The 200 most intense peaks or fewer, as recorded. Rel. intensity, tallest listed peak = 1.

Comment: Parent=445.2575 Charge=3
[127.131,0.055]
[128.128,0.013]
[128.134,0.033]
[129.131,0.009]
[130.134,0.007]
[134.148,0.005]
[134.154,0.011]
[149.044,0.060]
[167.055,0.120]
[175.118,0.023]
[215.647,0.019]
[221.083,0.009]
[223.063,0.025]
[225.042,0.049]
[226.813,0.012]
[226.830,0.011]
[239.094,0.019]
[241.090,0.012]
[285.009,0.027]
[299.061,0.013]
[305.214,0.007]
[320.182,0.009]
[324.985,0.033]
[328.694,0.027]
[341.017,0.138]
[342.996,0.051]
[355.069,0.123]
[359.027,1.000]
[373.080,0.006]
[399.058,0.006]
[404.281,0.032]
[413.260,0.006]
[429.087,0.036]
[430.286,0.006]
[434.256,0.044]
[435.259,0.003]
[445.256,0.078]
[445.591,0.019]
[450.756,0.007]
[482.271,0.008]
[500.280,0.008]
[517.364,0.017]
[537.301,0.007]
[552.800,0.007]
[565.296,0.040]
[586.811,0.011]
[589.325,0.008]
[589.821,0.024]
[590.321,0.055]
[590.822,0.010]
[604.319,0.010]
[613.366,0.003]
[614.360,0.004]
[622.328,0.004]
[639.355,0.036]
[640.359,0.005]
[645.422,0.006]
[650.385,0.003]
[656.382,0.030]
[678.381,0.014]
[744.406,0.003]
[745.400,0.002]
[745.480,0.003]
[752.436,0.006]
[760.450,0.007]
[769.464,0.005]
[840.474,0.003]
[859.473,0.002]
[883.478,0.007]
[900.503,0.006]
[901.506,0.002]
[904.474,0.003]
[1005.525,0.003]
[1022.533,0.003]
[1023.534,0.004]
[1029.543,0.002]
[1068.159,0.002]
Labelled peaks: 175.118 -> y1 +R, 430.286 -> y3 +VR, 215.647 -> y3 2+, 656.382 -> y5 +PE, 328.694 -> y5 2+, 769.464 -> y6 +L, 900.503 -> y7 +M, 450.756 -> y7 2+, 434.256 -> b1 +(+304.21)-E, 565.296 -> b2 +M, 678.381 -> b3 +L, 904.474 -> b5 +PE, 413.260 -> y3-NH3, 639.355 -> y5-NH3, 320.182 -> y5-NH3 2+, 752.436 -> y6-NH3, 883.478 -> y7-NH3, 537.301 -> a2, 650.385 -> a3, 445.256 -> precursor 3+, 305.214 -> whole tag, 127.131 -> reporter, 128.128 -> reporter, 128.134 -> reporter, 129.131 -> reporter, 130.134 -> reporter, 134.148 -> reporter, 134.154 -> reporter, 435.259 -> b1 iso1, 445.591 -> precursor 3+ iso1, 640.359 -> y5-NH3 iso1, 901.506 -> y7 iso1
Top hit: (+304.21)-EMLPEVRR
Estimated confidence: strong, 90%
Lower-ranked matches: -
Mods: a TMTpro tag on the N-terminus
Molecular formula: C51[13C]7H101N15[15N]2O16S
Observed mass: 1332.751 Da
Order not shown by the fragments: P4-E5, V6-R7

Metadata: Protease: trypsin. Mass spectrometer used: Orbitrap Fusion Lumos.